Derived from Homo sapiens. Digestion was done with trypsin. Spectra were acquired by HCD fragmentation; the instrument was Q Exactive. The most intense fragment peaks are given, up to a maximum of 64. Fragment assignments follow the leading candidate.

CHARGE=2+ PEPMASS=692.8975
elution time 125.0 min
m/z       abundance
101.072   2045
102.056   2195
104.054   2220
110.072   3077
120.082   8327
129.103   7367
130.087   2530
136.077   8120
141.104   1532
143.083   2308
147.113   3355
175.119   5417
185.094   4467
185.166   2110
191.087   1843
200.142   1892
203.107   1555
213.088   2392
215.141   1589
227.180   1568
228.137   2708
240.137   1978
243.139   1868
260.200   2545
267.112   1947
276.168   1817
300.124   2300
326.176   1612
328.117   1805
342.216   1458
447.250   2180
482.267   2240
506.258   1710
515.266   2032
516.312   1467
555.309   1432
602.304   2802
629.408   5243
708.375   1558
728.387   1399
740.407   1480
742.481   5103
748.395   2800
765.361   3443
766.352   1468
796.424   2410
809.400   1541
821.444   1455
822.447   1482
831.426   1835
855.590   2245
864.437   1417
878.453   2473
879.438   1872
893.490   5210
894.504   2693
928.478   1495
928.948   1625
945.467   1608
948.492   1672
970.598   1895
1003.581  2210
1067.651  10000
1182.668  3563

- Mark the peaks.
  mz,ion
175.119,y(1) +R
516.312,y(4) +EVL
629.408,y(5) +L
742.481,y(6) +I
970.598,y(8) +DL
1067.651,y(9) +P
1182.668,y(10) +D
185.094,b(2)-H2O
300.124,b(3)-H2O
328.117,int DPD
102.056,immonium E

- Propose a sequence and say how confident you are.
  TTDPDLILEVLR
Confidence: 0.99
Other contenders: n/a

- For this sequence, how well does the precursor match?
  Expected m/z 692.8877; deviation +14.1 ppm.

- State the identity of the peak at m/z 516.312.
  What appears at m/z 516.312 is y(4), namely the last 4 residues (EVLR), charge 1+.

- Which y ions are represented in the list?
  y1, y4, y5, y6, y8, y9 and y10.